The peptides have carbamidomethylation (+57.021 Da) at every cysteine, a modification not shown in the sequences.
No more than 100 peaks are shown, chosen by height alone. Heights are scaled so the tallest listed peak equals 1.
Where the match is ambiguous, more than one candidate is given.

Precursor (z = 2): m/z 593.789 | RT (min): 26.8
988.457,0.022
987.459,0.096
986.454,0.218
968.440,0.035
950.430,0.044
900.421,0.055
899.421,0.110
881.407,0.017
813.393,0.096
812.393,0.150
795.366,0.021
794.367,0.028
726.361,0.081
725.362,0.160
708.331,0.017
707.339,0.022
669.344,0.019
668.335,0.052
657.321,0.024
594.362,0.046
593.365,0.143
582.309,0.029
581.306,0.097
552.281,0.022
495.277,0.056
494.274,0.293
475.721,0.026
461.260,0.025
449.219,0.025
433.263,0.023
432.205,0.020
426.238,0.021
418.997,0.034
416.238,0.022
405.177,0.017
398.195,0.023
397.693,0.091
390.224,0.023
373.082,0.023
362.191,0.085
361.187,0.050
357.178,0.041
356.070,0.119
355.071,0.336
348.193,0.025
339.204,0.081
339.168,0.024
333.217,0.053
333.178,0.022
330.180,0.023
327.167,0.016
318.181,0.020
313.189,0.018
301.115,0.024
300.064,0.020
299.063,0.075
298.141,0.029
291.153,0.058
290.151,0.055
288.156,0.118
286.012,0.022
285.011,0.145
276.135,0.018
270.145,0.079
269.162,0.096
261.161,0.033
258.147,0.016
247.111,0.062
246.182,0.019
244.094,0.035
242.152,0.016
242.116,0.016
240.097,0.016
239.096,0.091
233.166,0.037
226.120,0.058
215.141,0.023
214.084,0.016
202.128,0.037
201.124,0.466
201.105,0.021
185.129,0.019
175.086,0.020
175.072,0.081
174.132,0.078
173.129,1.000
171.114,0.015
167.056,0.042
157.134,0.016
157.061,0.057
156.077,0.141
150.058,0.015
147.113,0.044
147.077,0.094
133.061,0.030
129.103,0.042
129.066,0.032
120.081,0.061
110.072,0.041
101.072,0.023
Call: SLSSSGSSPQLH
Confidence in the match: near certain, 99%
Alternative assignments: none found
Elemental formula: C48H79N15O20
Bond coverage: 9 of 11
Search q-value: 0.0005
Neutral mass: 1185.563 Da
Stretches of unproven order: S1-L2, P9-Q10
Peak identities:
101.072: imm(Q)
110.072: imm(H)
147.077: int(SS-CO)
156.077: y1
157.061: int(SS-H2O)
173.129: a2
174.132: a2 M+1
175.072: int(SS)
201.124: b2
202.128: b2 M+1
226.120: int(PQ)
242.152: int(QL)
269.162: y2
270.145: b3-H2O
288.156: b3
339.204: int(PQL)
357.178: b4-H2O
397.693: y8-H2O²⁺
398.195: y8-H2O²⁺ M+1
426.238: int(SPQL)
494.274: y4
495.277: y4 M+1
581.306: y5
582.309: y5 M+1
668.335: y6
669.344: y6 M+1
708.331: y7-NH3
725.362: y7
726.361: y7 M+1
812.393: y8
813.393: y8 M+1
881.407: y9-H2O
899.421: y9
900.421: y9 M+1
968.440: y10-H2O
986.454: y10
987.459: y10 M+1
988.457: y10 M+2

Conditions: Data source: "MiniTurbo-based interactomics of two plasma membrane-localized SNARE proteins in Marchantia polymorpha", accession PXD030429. Taxon: Marchantia polymorpha. Streptavidin or Myc-Trap pulldown, on-bead trypsin digestion, stage-tip desalting; nanoLC C18 (EASY-nLC) coupled to Q Exactive (Plus), DDA Top10/Top15 HCD. Proteolysis: trypsin. The peptide ions were fragmented by HCD; the mass spectrometer was Q Exactive.